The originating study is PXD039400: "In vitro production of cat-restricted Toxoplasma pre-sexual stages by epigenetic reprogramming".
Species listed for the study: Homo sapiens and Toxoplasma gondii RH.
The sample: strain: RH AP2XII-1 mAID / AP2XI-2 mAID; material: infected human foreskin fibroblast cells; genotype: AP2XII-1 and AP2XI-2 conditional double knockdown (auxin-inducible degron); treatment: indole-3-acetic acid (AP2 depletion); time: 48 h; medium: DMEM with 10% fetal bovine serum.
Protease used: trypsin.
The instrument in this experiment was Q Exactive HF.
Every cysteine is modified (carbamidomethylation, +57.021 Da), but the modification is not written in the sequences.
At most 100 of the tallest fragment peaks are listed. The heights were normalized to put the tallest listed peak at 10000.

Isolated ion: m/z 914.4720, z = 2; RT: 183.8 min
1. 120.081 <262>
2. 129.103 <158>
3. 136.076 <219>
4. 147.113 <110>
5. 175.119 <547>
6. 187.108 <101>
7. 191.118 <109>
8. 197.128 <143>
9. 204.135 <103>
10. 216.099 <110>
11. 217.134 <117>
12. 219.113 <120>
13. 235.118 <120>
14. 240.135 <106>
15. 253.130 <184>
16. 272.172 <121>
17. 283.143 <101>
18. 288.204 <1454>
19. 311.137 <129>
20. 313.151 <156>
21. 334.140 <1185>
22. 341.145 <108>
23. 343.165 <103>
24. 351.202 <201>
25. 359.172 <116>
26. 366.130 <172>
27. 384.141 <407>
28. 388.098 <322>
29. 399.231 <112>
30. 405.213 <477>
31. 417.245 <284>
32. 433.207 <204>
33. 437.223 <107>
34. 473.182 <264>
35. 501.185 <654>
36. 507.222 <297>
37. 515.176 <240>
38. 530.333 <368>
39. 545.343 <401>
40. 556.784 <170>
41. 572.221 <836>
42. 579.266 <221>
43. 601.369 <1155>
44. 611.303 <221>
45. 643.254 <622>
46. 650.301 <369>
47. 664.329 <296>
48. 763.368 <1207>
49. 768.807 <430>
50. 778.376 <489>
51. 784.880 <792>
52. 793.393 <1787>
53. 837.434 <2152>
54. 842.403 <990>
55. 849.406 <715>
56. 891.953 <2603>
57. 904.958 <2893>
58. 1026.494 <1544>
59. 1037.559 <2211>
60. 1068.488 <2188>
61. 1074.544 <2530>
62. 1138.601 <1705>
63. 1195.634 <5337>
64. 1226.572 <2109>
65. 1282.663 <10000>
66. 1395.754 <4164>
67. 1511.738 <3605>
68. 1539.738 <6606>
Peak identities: 120.081: imm(F) | 136.076: imm(Y) | 175.119: y1 | 191.118: a2 | 219.113: b2 | 288.204: y2 | 334.140: b3 | 405.213: a4 | 433.207: b4 | 545.343: y5 | 1037.559: y9 | 1138.601: y10 | 1195.634: y11 | 1282.663: y12 | 1395.754: y13
Peptide: FADVLSGTSIYEGTVIR (highly likely)
Calculated mass: 1826.9414 Da
Precursor error: -6.6 ppm
Backbone bonds with an ion: 10 of 16
Species: Toxoplasma gondii
Precursor neutral mass: 1826.929 Da